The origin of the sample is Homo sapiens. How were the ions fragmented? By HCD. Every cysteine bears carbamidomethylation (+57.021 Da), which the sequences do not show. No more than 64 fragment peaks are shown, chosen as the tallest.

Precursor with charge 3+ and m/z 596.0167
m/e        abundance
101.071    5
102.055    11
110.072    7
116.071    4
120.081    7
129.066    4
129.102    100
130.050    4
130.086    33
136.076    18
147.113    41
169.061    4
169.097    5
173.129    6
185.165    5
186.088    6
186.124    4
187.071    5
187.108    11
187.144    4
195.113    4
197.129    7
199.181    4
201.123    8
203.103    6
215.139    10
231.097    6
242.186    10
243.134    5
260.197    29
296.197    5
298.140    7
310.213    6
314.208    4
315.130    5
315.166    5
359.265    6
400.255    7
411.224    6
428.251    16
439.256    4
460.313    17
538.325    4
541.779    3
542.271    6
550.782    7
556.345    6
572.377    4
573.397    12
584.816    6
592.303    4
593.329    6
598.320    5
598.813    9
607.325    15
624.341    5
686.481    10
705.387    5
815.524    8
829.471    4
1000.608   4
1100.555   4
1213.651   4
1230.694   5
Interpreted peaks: 147.113 (y1 +K), 260.197 (y2 +I), 359.265 (y3 +V), 460.313 (y4 +T), 573.397 (y5 +I), 686.481 (y6 +L), 815.524 (y7 +E), 1000.608 (y9 +GQ), 1230.694 (y11 +TE), 829.471 (y15(2+)), 186.124 (b2 +KG), 315.166 (b3 +E), 428.251 (b4 +I), 556.345 (b5 +K), 1100.555 (b10), 550.782 (b10(2+)), 1213.651 (b11 +L), 607.325 (b11(2+)), 129.102 (y1-H2O), 130.086 (y1-NH3), 242.186 (y2-H2O), 169.097 (b2-NH3), 298.140 (b3-NH3), 411.224 (b4-NH3), 541.779 (b10-H2O(2+)), 542.271 (b10-NH3(2+)), 598.320 (b11-H2O(2+)), 598.813 (b11-NH3(2+)), 705.387 (b13-H2O(2+)), 400.255 (a4), 169.061 (internal GE-H2O), 173.129 (internal TV-CO), 186.088 (internal GQ), 187.071 (internal GE), 187.144 (internal IT-CO), 197.129 (internal IT-H2O), 201.123 (internal TV), 203.103 (internal TE-CO), 215.139 (internal IT), 231.097 (internal TE), 243.134 (internal EI), 296.197 (internal ITV-H2O), 314.208 (internal ITV), 315.130 (internal EGQ), 101.071 (immonium Q), 102.055 (immonium E)
Sequence: KGEIKTEGQELITVIK
Posterior probability: 99%
Formula: C79H140N20O26 | Calculated mass: 1785.0248 Da | Cleavages seen: 13 of 15 | Precursor neutral mass: 1785.028 Da